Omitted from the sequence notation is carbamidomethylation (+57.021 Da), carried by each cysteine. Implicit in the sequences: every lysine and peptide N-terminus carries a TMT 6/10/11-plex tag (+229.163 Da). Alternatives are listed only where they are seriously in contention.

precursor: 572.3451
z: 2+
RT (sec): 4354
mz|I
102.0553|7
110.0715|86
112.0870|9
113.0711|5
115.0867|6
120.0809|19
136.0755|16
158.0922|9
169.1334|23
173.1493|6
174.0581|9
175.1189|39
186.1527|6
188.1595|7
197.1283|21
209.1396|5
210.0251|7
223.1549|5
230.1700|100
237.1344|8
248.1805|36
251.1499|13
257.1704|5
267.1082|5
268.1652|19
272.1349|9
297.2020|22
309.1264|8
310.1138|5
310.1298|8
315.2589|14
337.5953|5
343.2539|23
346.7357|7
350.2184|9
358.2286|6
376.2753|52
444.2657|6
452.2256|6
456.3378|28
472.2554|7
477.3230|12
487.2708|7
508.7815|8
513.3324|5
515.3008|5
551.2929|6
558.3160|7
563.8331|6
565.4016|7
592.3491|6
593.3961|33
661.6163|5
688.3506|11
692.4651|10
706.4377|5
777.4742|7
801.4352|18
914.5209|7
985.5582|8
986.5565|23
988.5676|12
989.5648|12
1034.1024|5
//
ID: ILHVYNR
How sure: confident, 98%
Molecular formula: C50[13C]4H87N14[15N]O12 | Share of listed intensity explained: 49% | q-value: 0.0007 | Source protein: A disintegrin and metalloproteinase with thrombospondin motifs 5 (Adamts5, Q9R001) | Protein positions: 189-195 | Measured neutral mass: 1142.676 Da | Order not shown by the fragments: Y5-N6
Peak identities: 110.0715 = immonium H; 112.0870 = immonium R-NH3; 136.0755 = immonium Y; 158.0922 = y1-NH3; 175.1189 = y1; 230.1700 = cleaved tag; 272.1349 = y2-NH3; 315.2589 = a1; 343.2539 = b1; 346.7357 = b4²⁺; 350.2184 = int LHV; 452.2256 = y3; 456.3378 = b2; 551.2929 = y4; 563.8331 = prec-NH3²⁺; 565.4016 = a3; 593.3961 = b3; 688.3506 = y5; 692.4651 = b4; 801.4352 = y6

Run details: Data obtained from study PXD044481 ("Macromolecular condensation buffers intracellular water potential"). Taxon: Mus musculus. Primary mouse lung fibroblasts were adapted for two weeks to different temperatures and medium osmolarities to study proteome and phosphoproteome adaptation to changes in water potential. Ten samples (five conditions in duplicate) were TMT-labelled, pooled and fractionated. Recorded for this sample: material: primary lung fibroblasts; tmt channels: control, hypoosmotic, hyperosmotic, low temperature, high temperature (duplicates) mixed in one run. Digestion protease: trypsin. Instrument: Q Exactive (fragmentation by HCD).